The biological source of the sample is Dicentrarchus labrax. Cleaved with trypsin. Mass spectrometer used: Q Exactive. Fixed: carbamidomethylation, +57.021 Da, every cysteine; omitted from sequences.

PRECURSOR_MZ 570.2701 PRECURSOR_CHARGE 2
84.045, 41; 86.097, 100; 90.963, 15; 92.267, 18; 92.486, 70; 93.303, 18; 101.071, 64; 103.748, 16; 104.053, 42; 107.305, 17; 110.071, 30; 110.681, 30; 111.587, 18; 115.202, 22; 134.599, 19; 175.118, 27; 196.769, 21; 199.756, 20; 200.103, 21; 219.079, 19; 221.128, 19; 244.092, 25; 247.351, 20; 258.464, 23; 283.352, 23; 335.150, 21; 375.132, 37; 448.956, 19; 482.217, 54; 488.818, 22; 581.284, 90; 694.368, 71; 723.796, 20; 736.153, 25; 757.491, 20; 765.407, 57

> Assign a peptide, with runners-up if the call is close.
MDQAIVFCR - 99%

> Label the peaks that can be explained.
{"y1": 175.118, "y2": 335.150, "y3": 482.217, "y4": 581.284, "y5": 694.368, "y6": 765.407, "b3": 375.132, "a2": 219.079, "int(QA)": 200.103, "int(DQ)": 244.092, "imm Q-NH3": 84.045, "imm L/I": 86.097, "imm Q": 101.071, "imm M": 104.053}

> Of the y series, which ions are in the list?
y1, y2, y3, y4, y5 and y6.